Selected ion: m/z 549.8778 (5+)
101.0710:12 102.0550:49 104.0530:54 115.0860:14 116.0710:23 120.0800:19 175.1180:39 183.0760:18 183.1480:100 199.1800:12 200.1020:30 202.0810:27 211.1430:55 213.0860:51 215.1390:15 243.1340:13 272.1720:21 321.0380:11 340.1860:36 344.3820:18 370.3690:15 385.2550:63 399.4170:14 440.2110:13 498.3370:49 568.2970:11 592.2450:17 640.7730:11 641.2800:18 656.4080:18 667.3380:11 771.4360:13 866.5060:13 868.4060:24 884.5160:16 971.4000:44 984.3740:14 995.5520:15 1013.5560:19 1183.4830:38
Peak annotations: 101.0710 imm. Q | 102.0550 imm. E | 175.1180 y1 | 183.0760 b2-NH3 | 183.1480 internal LP-CO | 200.1020 b2 | 211.1430 internal LP | 213.0860 internal PD | 215.1390 internal TL | 243.1340 internal LE | 272.1720 y2 | 340.1860 internal PLE | 385.2550 y3 | 498.3370 y4 | 568.2970 internal PLEID | 592.2450 b10^2+ | 640.7730 b11^2+ | 656.4080 y6 | 771.4360 y7 | 866.5060 y8-H2O | 884.5160 y8 | 971.4000 b8 | 995.5520 y9-H2O | 1013.5560 y9 | 1183.4830 b10
Candidate sequences:
  AQC[Cysteinyl]LAHDLPDPLEPLEIDGTLLPR - 0.80
Observed mass: 2744.353 Da

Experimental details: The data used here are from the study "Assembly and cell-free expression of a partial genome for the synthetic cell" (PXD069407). Sample conditions: material: cell-free expression reaction (PURE system); time: 16 h at 37 °C; extract: tryptic digest. Digestion was done with trypsin. Which instrument? Q Exactive.